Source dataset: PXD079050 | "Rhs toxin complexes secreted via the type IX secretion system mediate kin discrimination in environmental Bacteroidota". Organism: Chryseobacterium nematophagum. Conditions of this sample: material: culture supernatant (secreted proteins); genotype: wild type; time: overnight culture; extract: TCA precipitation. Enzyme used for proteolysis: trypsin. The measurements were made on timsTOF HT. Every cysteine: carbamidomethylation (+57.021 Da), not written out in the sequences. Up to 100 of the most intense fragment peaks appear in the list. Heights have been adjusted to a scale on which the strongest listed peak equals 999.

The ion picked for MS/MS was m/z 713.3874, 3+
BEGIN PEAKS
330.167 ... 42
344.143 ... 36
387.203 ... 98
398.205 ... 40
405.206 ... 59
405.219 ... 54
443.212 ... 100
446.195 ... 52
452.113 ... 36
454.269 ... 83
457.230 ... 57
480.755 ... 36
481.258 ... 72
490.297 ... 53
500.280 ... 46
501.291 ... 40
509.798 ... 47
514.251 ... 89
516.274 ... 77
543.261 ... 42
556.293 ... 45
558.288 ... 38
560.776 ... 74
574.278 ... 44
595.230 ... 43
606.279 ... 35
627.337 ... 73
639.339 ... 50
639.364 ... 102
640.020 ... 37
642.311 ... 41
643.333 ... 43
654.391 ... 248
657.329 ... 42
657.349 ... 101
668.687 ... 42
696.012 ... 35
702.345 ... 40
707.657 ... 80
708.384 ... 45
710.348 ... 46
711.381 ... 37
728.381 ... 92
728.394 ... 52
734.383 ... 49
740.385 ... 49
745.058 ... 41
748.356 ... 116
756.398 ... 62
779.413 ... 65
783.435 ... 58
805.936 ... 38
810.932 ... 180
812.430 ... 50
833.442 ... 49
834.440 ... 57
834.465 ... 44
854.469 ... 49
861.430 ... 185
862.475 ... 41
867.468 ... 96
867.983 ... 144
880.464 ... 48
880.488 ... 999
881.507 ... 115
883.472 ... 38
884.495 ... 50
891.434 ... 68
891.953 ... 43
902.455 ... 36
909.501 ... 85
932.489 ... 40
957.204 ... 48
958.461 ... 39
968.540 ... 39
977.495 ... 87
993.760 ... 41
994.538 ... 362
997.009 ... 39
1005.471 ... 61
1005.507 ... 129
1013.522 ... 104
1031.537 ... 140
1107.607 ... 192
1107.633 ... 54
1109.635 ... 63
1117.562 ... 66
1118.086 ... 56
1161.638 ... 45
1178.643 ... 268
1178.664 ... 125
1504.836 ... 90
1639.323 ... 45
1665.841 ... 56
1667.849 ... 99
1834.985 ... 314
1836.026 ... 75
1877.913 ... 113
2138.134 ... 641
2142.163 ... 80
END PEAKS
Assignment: FGVTIDDLVALNPELSHGLK
Match probability: 99%
Next best: none found
Formula: C97H156N24O30
Mass error: -0.7 ppm
Explained intensity: 54%
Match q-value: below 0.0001
Residues the ladder does not order: F1-V3, L15-S16, H17-K20
Fragment matches: y4 (454.269), y6 (654.391), y7 (783.435), y8 (880.488), y9 (994.538), y10 (1107.607), y11 (1178.643), y12++ (639.364), y15++ (810.932), y16++ (867.468), y17 (1834.985), b4 (405.219), b7 (748.356), b8 (861.430), b10 (1031.537), y8-H2O (862.475), y9-NH3 (977.495), y11-NH3 (1161.638), b4-H2O (387.203), b5-H2O (500.280), b10-H2O (1013.522), b16-NH3 (1667.849), b17-H2O++ (902.455), a8 (833.442), p (2138.134), internal TID (330.167), internal IDD (344.143), internal DDLV (443.212), internal IDDL (457.230)